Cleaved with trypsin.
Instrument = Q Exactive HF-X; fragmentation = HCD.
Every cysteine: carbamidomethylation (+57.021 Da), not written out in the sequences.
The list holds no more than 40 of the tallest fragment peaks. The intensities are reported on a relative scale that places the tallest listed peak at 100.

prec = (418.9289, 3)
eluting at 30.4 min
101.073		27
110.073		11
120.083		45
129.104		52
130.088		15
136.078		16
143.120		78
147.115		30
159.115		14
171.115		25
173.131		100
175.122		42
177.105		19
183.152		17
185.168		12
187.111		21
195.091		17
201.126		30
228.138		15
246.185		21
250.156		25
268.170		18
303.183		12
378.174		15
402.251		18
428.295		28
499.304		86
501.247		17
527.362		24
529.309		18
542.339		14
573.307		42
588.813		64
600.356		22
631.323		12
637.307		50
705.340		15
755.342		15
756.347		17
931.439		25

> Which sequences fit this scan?
KVTVVQTPVQR - 99%

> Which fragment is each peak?
mz,ion
101.07,imm. Q
175.12,y1
250.16,y4++
303.18,y2
402.25,y3
428.30,b4
499.30,y4
527.36,b5
600.36,y5

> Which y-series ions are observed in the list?
y1, y2, y3, y4 and y5.